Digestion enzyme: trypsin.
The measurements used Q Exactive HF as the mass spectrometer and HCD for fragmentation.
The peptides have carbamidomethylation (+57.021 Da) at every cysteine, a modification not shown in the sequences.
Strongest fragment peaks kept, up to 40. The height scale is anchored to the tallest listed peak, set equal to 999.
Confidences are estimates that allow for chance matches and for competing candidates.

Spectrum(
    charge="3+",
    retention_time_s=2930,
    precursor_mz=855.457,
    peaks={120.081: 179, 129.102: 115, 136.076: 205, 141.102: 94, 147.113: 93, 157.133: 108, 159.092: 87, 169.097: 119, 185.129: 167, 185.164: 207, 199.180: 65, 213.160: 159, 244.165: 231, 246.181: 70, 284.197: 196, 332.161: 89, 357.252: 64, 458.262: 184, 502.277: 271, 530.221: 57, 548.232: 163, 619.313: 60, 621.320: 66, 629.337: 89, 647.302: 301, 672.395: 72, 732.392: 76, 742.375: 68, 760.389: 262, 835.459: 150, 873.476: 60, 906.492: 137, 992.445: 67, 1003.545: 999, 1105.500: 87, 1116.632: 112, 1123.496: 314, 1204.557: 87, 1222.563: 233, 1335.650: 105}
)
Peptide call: IVMDGLTYDDVLLIPAYSEVLPK [confident]
Formula: C119H190N24O36S | Calculated mass: 2563.3495 Da | Bonds covered: 13 of 22
Peak annotations:
y1-H2O 129.102
Imm-Y 136.076
int. PA-CO 141.102
y1 147.113
int. PA 169.097
a2 185.164
b2 213.160
y2 244.165
int. PAY 332.161
y3 357.252
y9^2 502.277
int. PAYSE 548.232
b6 629.337
int. PAYSEV 647.302
y6 672.395
y7 835.459
y8 906.492
y9 1003.545
y10 1116.632
b10 1123.496
b11-H2O 1204.557
b11 1222.563
b12 1335.650